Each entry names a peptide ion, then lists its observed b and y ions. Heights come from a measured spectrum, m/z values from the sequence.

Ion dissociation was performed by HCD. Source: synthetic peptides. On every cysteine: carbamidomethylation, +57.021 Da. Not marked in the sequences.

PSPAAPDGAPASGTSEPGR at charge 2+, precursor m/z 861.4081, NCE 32
(175.119,3) = y1
(185.092,16) = b2
(282.145,5) = b3
(329.193,27) = y3
(353.182,32) = b4
(424.219,39) = b5
(458.236,2) = y4
(479.733,5) = y10++
(521.272,2) = b6
(545.268,4) = y5
(636.299,2) = b7
(646.315,4) = y6
(649.802,17) = y14++
(685.321,10) = y15++
(693.320,2) = b8
(703.337,5) = y7
(764.357,5) = b9
(769.366,28) = y17++
(790.369,5) = y8
(812.882,2) = y18++
(861.406,23) = y9
(861.410,23) = b10
(958.459,65) = y10
(1029.496,4) = y11
(1086.517,32) = y12
(1201.544,8) = y13
(1298.597,100) = y14
(1369.634,12) = y15
(1440.671,5) = y16
(1537.724,4) = y17

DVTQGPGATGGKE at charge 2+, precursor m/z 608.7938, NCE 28
(148.060,3) = y1
(215.103,42) = b2
(276.155,4) = y2
(316.150,20) = b3
(333.177,10) = y3
(358.682,2) = y8++
(387.193,2) = y9++
(390.198,16) = y4
(444.209,5) = b4
(451.222,9) = y10++
(491.246,20) = y5
(501.230,14) = b5
(501.746,56) = y11++
(535.267,1) = b12++
(551.280,1) = y12++
(562.283,4) = y6
(598.283,1) = b6
(619.305,4) = y7
(655.305,1) = b7
(716.357,43) = y8
(726.342,3) = b8
(773.379,100) = y9
(827.389,2) = b9
(884.411,14) = b10
(901.437,16) = y10
(941.432,1) = b11
(1002.485,30) = y11
(1069.527,1) = b12

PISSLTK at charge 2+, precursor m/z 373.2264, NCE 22
(147.113,10) = y1
(211.144,20) = b2
(248.160,7) = y2
(298.176,3) = b3
(324.700,1) = y6++
(361.245,2) = y3
(385.208,2) = b4
(448.277,3) = y4
(498.292,3) = b5
(535.309,100) = y5
(599.340,2) = b6
(648.393,42) = y6

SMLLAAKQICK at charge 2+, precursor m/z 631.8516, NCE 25
(147.113,21) = y1
(219.080,61) = b2
(307.143,29) = y2
(332.164,83) = b3
(409.731,11) = y7++
(420.228,7) = y3
(422.241,4) = b8++
(445.248,21) = b4
(466.273,34) = y8++
(516.285,13) = b5
(522.815,82) = y9++
(548.286,18) = y4
(587.322,12) = b6
(588.336,11) = y10++
(676.381,30) = y5
(715.417,6) = b7
(747.418,59) = y6
(818.455,100) = y7
(843.476,8) = b8
(931.539,58) = y8
(956.560,24) = b9
(1044.623,20) = y9
(1116.590,13) = b10

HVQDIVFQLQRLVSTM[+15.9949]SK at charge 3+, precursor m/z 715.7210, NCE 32
(147.113,9) = y1
(234.145,16) = y2
(237.135,100) = b2
(365.193,5) = b3
(381.180,6) = y3
(480.220,11) = b4
(482.228,5) = y4
(569.260,15) = y5
(589.832,1) = y10++
(593.304,9) = b5
(653.861,3) = y11++
(668.328,4) = y6
(682.875,5) = b11++
(692.373,12) = b6
(727.395,8) = y12++
(739.417,9) = b12++
(776.929,9) = y13++
(781.412,3) = y7
(788.952,11) = b13++
(832.468,5) = b14++
(833.471,12) = y14++
(839.441,4) = b7
(890.985,13) = y15++
(937.514,4) = y8
(955.014,64) = y16++
(956.509,18) = b16++
(967.500,2) = b8
(1004.548,21) = y17++
(1065.572,3) = y9
(1178.656,3) = y10
(1453.783,1) = y12

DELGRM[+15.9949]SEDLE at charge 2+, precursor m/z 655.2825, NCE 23
(148.060,66) = y1
(245.077,57) = b2
(261.145,45) = y2
(358.161,18) = b3
(376.171,11) = y3
(403.179,11) = b7++
(415.182,2) = b4
(448.195,1) = y7++
(467.700,6) = b8++
(476.706,1) = y8++
(505.214,3) = y4
(525.214,100) = b9++
(533.248,33) = y9++
(571.283,6) = b5
(581.756,50) = b10++
(592.246,2) = y5
(597.769,1) = y10++
(718.319,5) = b6
(739.281,1) = y6
(805.351,15) = b7
(895.383,2) = y7
(934.393,24) = b8
(952.404,20) = y8
(1049.420,77) = b9
(1065.488,9) = y9
(1162.505,24) = b10

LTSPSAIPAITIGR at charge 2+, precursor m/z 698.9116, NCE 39
(175.119,6) = y1
(215.139,4) = b2
(232.140,3) = y2
(302.171,1) = b3
(345.224,3) = y3
(364.227,3) = y7++
(420.769,1) = y8++
(446.272,6) = y4
(548.330,1) = y11++
(557.293,1) = b6
(559.356,3) = y5
(630.393,4) = y6
(670.377,1) = b7
(727.446,100) = y7
(840.530,9) = y8
(911.567,7) = y9
(998.599,8) = y10
(1095.652,12) = y11
(1165.683,1) = b12
(1182.684,5) = y12
(1283.732,1) = y13

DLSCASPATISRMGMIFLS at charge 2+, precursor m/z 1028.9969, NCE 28
(219.134,33) = y2
(229.118,35) = b2
(366.202,22) = y3
(547.218,35) = b5
(634.250,56) = b6
(724.337,33) = b14++
(789.857,65) = b15++
(846.399,36) = b16++
(919.934,30) = b17++
(1041.522,64) = y9
(1154.606,31) = y10
(1423.744,100) = y13
(1510.776,29) = y14

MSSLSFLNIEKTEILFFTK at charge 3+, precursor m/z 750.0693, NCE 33
(147.113,55) = y1
(219.080,38) = b2
(248.160,61) = y2
(306.112,35) = b3
(395.229,55) = y3
(542.297,42) = y4
(655.381,35) = y5
(741.914,48) = y12++
(768.465,25) = y6
(798.456,50) = y13++
(871.990,59) = y14++
(915.506,100) = y15++
(998.556,53) = y8
(1015.564,54) = y17++
(1059.080,82) = y18++
(1255.693,70) = y10
(1482.820,38) = y12

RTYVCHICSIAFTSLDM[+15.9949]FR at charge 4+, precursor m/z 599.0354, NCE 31
(175.119,6) = y1
(322.187,5) = y2
(349.171,5) = y5++
(392.687,4) = y6++
(409.192,8) = b6++
(443.210,3) = y7++
(465.734,7) = b7++
(469.223,11) = y3
(537.259,7) = b13+++
(545.750,17) = b8++
(584.250,51) = y4
(589.266,36) = b9++
(645.808,30) = b10++
(652.321,8) = y11++
(681.326,100) = b11++
(697.334,23) = y5
(754.860,13) = b12++
(784.366,28) = y6
(817.377,5) = b6
(885.413,11) = y7
(930.461,5) = b7

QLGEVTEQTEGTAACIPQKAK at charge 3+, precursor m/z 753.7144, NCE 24
(147.113,8) = y1
(218.150,3) = y2
(242.150,18) = b2
(286.182,3) = y5++
(299.171,2) = b3
(346.245,3) = y3
(422.739,2) = y7++
(428.214,5) = b4
(458.258,4) = y8++
(493.776,3) = y9++
(527.282,3) = b5
(544.300,3) = y10++
(571.356,21) = y5
(572.811,7) = y11++
(637.332,4) = y12++
(684.440,4) = y6
(687.856,12) = y13++
(751.885,19) = y14++
(816.406,31) = y15++
(844.471,8) = y7
(866.930,100) = y16++
(915.508,6) = y8
(916.465,54) = y17++
(980.986,7) = y18++
(986.545,6) = y9
(1009.497,60) = y19++
(1066.039,6) = y20++
(1144.614,6) = y11
(1273.657,2) = y12
(1374.705,3) = y13

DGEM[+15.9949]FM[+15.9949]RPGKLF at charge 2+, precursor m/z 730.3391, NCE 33
(166.086,38) = y1
(173.056,37) = b2
(279.170,49) = y2
(302.098,100) = b3
(407.265,15) = y3
(432.742,3) = y7++
(449.134,38) = b4
(464.287,3) = y4
(506.276,8) = y8++
(561.340,43) = y5
(579.794,26) = y9++
(591.258,24) = b10++
(596.202,9) = b5
(644.315,11) = y10++
(647.800,41) = b11++
(672.826,33) = y11++
(717.441,50) = y6
(864.476,26) = y7
(899.339,14) = b7
(1011.544,26) = y8
(1158.580,4) = y9
(1181.508,5) = b10

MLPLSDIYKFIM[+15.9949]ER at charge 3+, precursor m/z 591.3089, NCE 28
(175.119,1) = y1
(245.132,12) = b2
(304.162,1) = y2
(342.185,1) = b3
(356.178,1) = y5++
(420.226,1) = y6++
(451.197,1) = y3
(501.758,1) = y7++
(558.299,2) = y8++
(564.281,2) = y4
(615.813,2) = y9++
(659.329,17) = y10++
(661.365,1) = b11++
(711.349,5) = y5
(715.871,9) = y11++
(764.397,100) = y12++
(820.939,4) = y13++
(839.444,2) = y6
(1002.508,2) = y7
(1115.592,1) = y8
(1230.619,1) = y9
(1317.651,1) = y10